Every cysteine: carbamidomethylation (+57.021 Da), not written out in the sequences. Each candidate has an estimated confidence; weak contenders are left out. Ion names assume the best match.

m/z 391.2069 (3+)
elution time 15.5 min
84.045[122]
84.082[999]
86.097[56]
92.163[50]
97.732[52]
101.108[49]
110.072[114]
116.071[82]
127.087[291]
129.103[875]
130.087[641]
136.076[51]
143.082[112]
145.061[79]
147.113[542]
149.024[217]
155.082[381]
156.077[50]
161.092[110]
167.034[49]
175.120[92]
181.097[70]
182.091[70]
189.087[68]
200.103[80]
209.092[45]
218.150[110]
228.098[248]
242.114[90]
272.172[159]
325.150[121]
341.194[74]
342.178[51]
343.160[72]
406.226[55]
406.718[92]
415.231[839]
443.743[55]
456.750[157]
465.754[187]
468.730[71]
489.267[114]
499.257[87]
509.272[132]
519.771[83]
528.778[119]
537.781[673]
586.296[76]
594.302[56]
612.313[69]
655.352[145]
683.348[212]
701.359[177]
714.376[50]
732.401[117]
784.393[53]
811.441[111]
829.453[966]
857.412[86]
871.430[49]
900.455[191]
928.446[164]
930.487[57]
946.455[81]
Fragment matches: 147.11: y1, 218.15: y2, 489.27: y5, 732.40: y7, 829.45: y8, 415.23: y8++, 465.75: y9++, 509.27: y10++, 537.78: y11++, 155.08: b2, 242.11: b3, 343.16: b4, 683.35: b7, 342.18: b7++, 129.10: y1-H2O, 130.09: y1-NH3, 811.44: y8-H2O, 406.23: y8-H2O++, 406.72: y8-NH3++, 456.75: y9-H2O++, 528.78: y11-H2O++, 325.15: b4-H2O, 468.73: b10-H2O++, 127.09: a2, 655.35: a7, 145.06: int GS, 161.09: int ST-CO, 189.09: int ST, 341.19: int PSR, 612.31: int PSRPSS, 84.08: imm. K-NH3, 101.11: imm. K
Plausible peptides:
* PGSTPSRPSSAK | very high
Mods: none; Molecular formula: C48H82N16O18; Theoretical neutral mass: 1170.5993 Da; Bond coverage: 8 of 11; Protein's organism: Mus musculus; Observed mass: 1170.599 Da

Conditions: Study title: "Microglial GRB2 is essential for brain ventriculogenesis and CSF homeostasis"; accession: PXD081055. The origin of the sample is Mus musculus. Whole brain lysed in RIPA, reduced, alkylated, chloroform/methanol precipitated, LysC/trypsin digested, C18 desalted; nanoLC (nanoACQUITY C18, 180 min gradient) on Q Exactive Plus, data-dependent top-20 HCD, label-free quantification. The sample: material: whole brain; genotype: wild type (Grb2 fl/fl control). Proteins were cut into peptides with trypsin. The measurements used Q Exactive Plus as the mass spectrometer and HCD for fragmentation.